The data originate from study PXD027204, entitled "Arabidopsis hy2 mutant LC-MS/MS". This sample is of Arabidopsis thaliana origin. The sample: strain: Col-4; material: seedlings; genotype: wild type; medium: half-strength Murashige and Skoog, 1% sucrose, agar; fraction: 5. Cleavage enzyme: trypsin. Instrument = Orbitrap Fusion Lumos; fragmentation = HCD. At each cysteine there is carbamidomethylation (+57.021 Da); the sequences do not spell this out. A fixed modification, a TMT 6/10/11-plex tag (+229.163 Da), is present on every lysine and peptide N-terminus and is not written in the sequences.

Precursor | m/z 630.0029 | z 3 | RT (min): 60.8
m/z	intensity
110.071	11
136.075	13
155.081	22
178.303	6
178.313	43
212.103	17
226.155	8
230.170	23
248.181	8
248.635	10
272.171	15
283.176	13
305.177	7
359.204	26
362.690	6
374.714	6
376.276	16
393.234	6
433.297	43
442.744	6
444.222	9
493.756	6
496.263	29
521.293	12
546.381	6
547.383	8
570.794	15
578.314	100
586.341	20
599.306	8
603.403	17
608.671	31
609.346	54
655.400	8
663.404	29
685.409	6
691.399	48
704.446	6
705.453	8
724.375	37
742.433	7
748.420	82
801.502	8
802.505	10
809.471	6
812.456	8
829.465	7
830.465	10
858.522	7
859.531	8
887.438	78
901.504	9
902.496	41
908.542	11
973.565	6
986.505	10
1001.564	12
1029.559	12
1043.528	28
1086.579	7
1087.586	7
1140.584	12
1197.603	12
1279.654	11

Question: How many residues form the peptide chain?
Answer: 16 residues.

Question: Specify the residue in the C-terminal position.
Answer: Residue: arginine (R).

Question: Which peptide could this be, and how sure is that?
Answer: YGAGIGPGVYDIHSPR [very high, 99%]

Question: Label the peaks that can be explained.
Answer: H immonium 110.07, Y immonium 136.08, GP internal 155.08, GPG internal 212.10, tag ion 230.17, y4++ 248.64, y2 272.17, y5++ 305.18, y3 359.20, y6++ 362.69, b1 393.23, y7++ 444.22, y8++ 493.76, y4 496.26, b3 521.29, y10++ 570.79, b4 578.31, y11++ 599.31, y5 609.35, a5 663.40, b5 691.40, y6 724.38, b6 748.42, y7 887.44, b8 902.50, a9 973.57, y8 986.51, b9 1001.56, y9 1043.53, y10 1140.58, y11 1197.60, b11 1279.65
Probable second peptide in the scan: LGANVGSAQGPTGLGK (3+), giving y1 376.28, y2 433.30, y3 546.38, y4 603.40, y5 704.45, y6 801.50, y7 858.52